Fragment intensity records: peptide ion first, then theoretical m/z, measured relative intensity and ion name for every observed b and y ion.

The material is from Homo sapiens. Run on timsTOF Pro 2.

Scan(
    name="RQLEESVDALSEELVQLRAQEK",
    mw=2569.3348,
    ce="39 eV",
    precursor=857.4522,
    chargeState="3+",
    ions=[(276.155, 36, "y2"), (372.188, 52, "b6 2+"), (614.812, 62, "b11 2+"), (631.352, 23, "y5"), (656.336, 64, "b5"), (679.333, 50, "b12 2+"), (715.386, 7, "y12 2+"), (743.368, 63, "b6"), (743.855, 68, "b13 2+"), (744.436, 28, "y6"), (771.928, 61, "y13 2+"), (800.397, 56, "b14 2+"), (807.446, 62, "y14 2+"), (842.437, 36, "b7"), (849.931, 82, "b15 2+"), (872.495, 24, "y7"), (957.464, 31, "b8"), (971.563, 69, "y8"), (1028.501, 30, "b9"), (1084.647, 19, "y9"), (1141.585, 19, "b10"), (1148.101, 39, "b20 2+"), (1207.624, 62, "y21 2+"), (1212.622, 100, "b21 2+"), (1213.690, 53, "y10"), (1228.617, 51, "b11")]
)

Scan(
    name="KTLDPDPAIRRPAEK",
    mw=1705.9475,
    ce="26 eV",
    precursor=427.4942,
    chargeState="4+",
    ions=[(230.150, 22, "b2"), (444.245, 33, "y4"), (458.261, 25, "b4"), (470.788, 4, "y8 2+"), (519.314, 100, "y9 2+"), (576.828, 23, "y10 2+"), (600.346, 17, "y5"), (625.354, 89, "y11 2+"), (670.341, 31, "b6"), (682.868, 50, "y12 2+"), (739.410, 32, "y13 2+"), (1152.648, 17, "y10")]
)

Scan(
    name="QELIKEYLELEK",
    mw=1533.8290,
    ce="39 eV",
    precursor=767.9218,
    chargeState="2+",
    ions=[(258.108, 76, "b2"), (276.155, 60, "y2"), (371.193, 90, "b3"), (389.239, 72, "y3"), (484.277, 58, "b4"), (631.366, 46, "y5"), (741.414, 72, "b6"), (794.429, 65, "y6"), (904.477, 56, "b7"), (923.472, 73, "y7"), (1017.562, 28, "b8"), (1051.567, 54, "y8"), (1146.604, 65, "b9"), (1164.651, 53, "y9"), (1259.688, 100, "b10"), (1277.735, 28, "y10"), (1388.731, 32, "b11")]
)

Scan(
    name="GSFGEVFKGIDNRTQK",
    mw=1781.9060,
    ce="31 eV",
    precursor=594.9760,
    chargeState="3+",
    ions=[(323.685, 34, "y5 2+"), (437.741, 23, "y7 2+"), (466.251, 6, "y8 2+"), (478.193, 22, "b5"), (530.299, 24, "y9 2+"), (532.320, 9, "y4"), (603.833, 28, "y10 2+"), (646.363, 21, "y5"), (653.367, 34, "y11 2+"), (717.889, 32, "y12 2+"), (724.330, 13, "b7"), (746.399, 100, "y13 2+"), (754.878, 19, "b14 2+"), (761.390, 11, "y6"), (818.908, 23, "b15 2+"), (819.934, 76, "y14 2+"), (863.450, 21, "y15 2+"), (874.474, 10, "y7"), (931.496, 14, "y8"), (1059.591, 22, "y9"), (1137.557, 11, "b11"), (1206.659, 36, "y10")]
)

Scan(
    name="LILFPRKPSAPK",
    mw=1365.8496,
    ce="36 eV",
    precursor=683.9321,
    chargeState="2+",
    ions=[(244.166, 77, "y2"), (340.259, 73, "b3"), (499.287, 44, "y5"), (627.382, 85, "y6"), (783.484, 12, "y7"), (868.577, 39, "b7"), (880.536, 100, "y8"), (1027.605, 35, "y9"), (1052.661, 31, "b9"), (1123.699, 70, "b10"), (1140.689, 31, "y10")]
)

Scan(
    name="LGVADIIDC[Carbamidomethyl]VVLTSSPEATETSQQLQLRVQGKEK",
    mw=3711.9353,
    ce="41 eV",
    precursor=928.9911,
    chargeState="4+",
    ions=[(270.181, 60, "b3"), (456.245, 59, "b5"), (569.329, 38, "b6"), (682.413, 57, "b7"), (771.442, 76, "y13 2+"), (821.965, 79, "y14 2+"), (937.010, 19, "y16 2+"), (957.471, 64, "b9"), (972.529, 82, "y17 2+"), (1056.539, 51, "b10"), (1085.577, 92, "y19 2+"), (1129.093, 99, "y20 2+"), (1155.608, 100, "b11"), (1172.609, 7, "y21 2+"), (1223.133, 42, "y22 2+"), (1268.692, 28, "b12"), (1279.675, 70, "y23 2+")]
)

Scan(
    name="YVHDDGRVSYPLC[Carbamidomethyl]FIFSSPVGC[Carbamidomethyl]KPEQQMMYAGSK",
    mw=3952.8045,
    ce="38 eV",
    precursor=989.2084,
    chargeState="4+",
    ions=[(291.166, 34, "y3"), (422.191, 100, "b7 2+"), (515.225, 55, "b4"), (596.773, 79, "b10 2+"), (630.252, 50, "b5"), (635.284, 87, "y11 2+"), (781.856, 64, "b13 2+"), (855.391, 52, "b14 2+"), (905.918, 18, "y16 2+"), (911.933, 14, "b15 2+"), (949.434, 54, "y17 2+"), (985.467, 38, "b16 2+"), (992.950, 69, "y18 2+"), (1029.475, 36, "b9"), (1043.465, 41, "y9"), (1066.484, 55, "y19 2+"), (1123.026, 50, "y20 2+"), (1170.560, 60, "b20 2+"), (1192.538, 31, "b10"), (1196.560, 62, "y21 2+"), (1199.070, 47, "b21 2+"), (1269.560, 21, "y11"), (1276.576, 41, "y22 2+"), (1381.644, 55, "y24 2+")]
)

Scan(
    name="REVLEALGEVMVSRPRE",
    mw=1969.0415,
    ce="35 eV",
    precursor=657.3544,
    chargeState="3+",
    ions=[(401.214, 56, "y3"), (487.266, 44, "y8 2+"), (498.303, 43, "b4"), (557.315, 38, "y4"), (614.324, 100, "b11 2+"), (627.346, 84, "b5"), (672.359, 60, "y12 2+"), (698.383, 60, "b6"), (736.880, 83, "y13 2+"), (743.416, 29, "y6"), (785.424, 64, "b14 2+"), (811.467, 60, "b7"), (842.956, 47, "y15 2+"), (868.489, 24, "b8"), (874.456, 69, "y7"), (973.525, 58, "y8"), (997.531, 44, "b9")]
)

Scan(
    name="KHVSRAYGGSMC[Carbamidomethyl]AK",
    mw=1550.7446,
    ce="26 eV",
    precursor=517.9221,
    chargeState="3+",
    ions=[(218.150, 80, "y2"), (509.221, 54, "y4"), (596.253, 80, "y5"), (608.363, 100, "b5"), (643.803, 68, "y12 2+"), (653.275, 35, "y6"), (710.296, 54, "y7"), (712.332, 70, "y13 2+")]
)

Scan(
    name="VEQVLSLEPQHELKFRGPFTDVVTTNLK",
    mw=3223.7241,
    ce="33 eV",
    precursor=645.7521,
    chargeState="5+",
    ions=[(357.177, 35, "b3"), (576.335, 48, "y5"), (646.348, 100, "y12 2+"), (656.361, 41, "b6"), (675.404, 50, "y6"), (889.499, 4, "y8"), (983.044, 42, "y17 2+"), (1226.137, 45, "b21 2+"), (1234.668, 35, "y11")]
)

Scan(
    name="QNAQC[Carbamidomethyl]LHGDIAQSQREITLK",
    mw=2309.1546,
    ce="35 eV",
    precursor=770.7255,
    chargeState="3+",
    ions=[(426.693, 91, "b7 2+"), (442.204, 72, "b4"), (551.814, 96, "y9 2+"), (602.235, 79, "b5"), (643.875, 89, "y11 2+"), (712.323, 30, "b13 2+"), (715.319, 43, "b6"), (729.899, 45, "y13 2+"), (798.429, 86, "y14 2+"), (887.531, 31, "y7"), (918.924, 70, "b16 2+"), (934.986, 86, "y16 2+"), (974.563, 53, "y8"), (999.015, 58, "y17 2+"), (1024.427, 58, "b9"), (1025.990, 59, "b18 2+"), (1034.534, 89, "y18 2+"), (1082.532, 37, "b19 2+"), (1091.555, 100, "y19 2+"), (1102.621, 53, "y9"), (1173.659, 41, "y10")]
)